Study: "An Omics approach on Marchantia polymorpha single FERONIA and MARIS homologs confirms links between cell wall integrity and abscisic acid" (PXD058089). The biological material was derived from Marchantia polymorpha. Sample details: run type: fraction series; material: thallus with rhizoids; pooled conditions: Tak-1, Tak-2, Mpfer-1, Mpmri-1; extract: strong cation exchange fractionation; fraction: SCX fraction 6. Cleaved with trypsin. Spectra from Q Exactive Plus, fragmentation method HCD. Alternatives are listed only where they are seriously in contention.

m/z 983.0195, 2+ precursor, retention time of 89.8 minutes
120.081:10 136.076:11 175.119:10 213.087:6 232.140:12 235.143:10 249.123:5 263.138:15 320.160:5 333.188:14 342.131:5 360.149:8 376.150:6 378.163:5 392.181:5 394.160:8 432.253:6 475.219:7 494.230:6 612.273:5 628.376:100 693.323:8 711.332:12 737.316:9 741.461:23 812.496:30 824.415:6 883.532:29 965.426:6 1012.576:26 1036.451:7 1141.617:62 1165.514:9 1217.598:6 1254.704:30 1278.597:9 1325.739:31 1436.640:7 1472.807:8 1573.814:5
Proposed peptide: VYETFAIEEAAIPVVTGR (99%)
PTMs: none
Formula: C90H141N21O28
Calculated mass: 1964.0255 Da
Precursor mass error: -0.5 ppm
Backbone bonds with an ion: 15 of 17
Organism: Marchantia polymorpha
Measured neutral mass: 1964.024 Da
Stretches of unproven order: V1-Y2, P13-V14
Annotated peaks: 120.081 = F immonium, 136.076 = Y immonium, 175.119 = y1, 232.140 = y2, 235.143 = a2, 249.123 = internal-TF, 263.138 = b2, 320.160 = internal-TFA, 333.188 = y3, 376.150 = internal-YET-H2O, 378.163 = internal-ETF, 392.181 = b3, 394.160 = internal-YET, 432.253 = y4, 475.219 = b4-H2O, 628.376 = y6, 693.323 = b6-H2O, 711.332 = b6, 741.461 = y7, 812.496 = y8, 824.415 = b7, 883.532 = y9, 1012.576 = y10, 1141.617 = y11, 1254.704 = y12, 1325.739 = y13, 1472.807 = y14